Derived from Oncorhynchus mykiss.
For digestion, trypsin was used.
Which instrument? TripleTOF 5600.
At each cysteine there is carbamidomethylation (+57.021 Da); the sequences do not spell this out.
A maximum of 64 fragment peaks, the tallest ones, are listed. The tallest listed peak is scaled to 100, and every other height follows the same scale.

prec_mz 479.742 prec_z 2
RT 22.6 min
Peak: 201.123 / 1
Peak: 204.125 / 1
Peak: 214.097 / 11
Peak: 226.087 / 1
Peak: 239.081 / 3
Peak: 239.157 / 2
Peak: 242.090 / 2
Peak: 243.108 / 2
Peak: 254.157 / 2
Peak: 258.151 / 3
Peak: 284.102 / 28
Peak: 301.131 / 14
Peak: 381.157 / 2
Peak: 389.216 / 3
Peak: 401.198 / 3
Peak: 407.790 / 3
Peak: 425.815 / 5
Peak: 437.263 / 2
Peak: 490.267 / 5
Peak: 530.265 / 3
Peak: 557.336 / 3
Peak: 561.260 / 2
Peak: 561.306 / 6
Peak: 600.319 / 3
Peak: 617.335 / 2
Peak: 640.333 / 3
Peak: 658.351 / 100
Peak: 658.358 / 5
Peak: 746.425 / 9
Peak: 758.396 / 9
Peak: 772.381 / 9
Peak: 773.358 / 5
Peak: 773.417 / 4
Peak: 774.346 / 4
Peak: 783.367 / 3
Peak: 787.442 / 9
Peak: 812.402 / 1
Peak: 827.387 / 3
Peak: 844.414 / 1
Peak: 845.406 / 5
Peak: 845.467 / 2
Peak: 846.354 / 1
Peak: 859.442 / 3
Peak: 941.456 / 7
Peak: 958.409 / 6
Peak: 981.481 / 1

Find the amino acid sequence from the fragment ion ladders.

The neutral mass is 957.469 Da for the 2+ precursor at m/z 479.742.

Here is the y series, read from the C-terminus and starting from water plus a proton (19.018):
y ion 389.216: +370.198 = a gap (residues unknown)
y ion 490.267: +101.051 = T
y ion 561.306: +71.039 = A
y ion 658.351: +97.045 = P
y ion 772.381: +114.030 = N
Last y -> MH+ (whole peptide): 186.10 = W

From these steps alone: WNPAT[370.198].

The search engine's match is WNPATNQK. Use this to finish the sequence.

The gap of 370.198 is NQK, calculated 370.196.
Peptide mass: 957.467 Da (calculated).

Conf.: 99%
Peak assignments: 658.351 (y6) | 284.102 (b2-NH3) | 301.131 (b2) | 772.381 (y7) | 561.306 (y5) | 490.267 (y4) | 389.216 (y3) | 640.333 (y6-H2O) | 381.157 (b3-NH3) | 243.108 (internal NQ)